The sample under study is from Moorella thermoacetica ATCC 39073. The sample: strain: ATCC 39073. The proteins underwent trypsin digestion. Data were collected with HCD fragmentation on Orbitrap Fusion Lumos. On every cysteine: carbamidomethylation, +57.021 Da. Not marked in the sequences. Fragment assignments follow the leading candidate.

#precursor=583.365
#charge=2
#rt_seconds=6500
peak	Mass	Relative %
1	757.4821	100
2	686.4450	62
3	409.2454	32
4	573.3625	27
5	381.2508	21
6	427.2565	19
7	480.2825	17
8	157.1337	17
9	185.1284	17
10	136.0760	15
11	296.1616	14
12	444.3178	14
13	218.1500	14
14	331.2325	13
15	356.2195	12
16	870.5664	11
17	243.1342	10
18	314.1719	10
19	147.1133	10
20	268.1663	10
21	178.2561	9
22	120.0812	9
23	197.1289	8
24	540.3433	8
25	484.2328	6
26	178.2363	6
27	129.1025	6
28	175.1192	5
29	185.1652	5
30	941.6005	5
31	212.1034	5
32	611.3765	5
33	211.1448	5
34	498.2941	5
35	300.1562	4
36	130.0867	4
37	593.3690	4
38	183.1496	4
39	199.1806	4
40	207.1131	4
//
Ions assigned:
129.1025,y1-H2O
130.0867,y1-NH3
147.1133,y1
157.1337,int. LA-CO
185.1284,int. LA
197.1289,a2
207.1131,b2-H2O
218.1500,y2
243.1342,int. LE
268.1663,a3
296.1616,b3
314.1719,int. ALE
331.2325,y3
356.2195,int. LEL
381.2508,a4
409.2454,b4
427.2565,int. LALE
444.3178,y4
480.2825,b5
573.3625,y5
593.3690,b6
686.4450,y6
757.4821,y7
870.5664,y8
941.6005,y9
First choice: [Gln->pyro-Glu]-QLALALELLAK (prob. 99%)
Mods: cyclisation to pyroglutamate on the N-terminus | Formula: C55H96N12O15 | Calculated mass: 1164.7118 Da | Backbone bonds with an ion: 9 of 10 | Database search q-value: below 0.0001 | Order not shown by the fragments: Q1-L2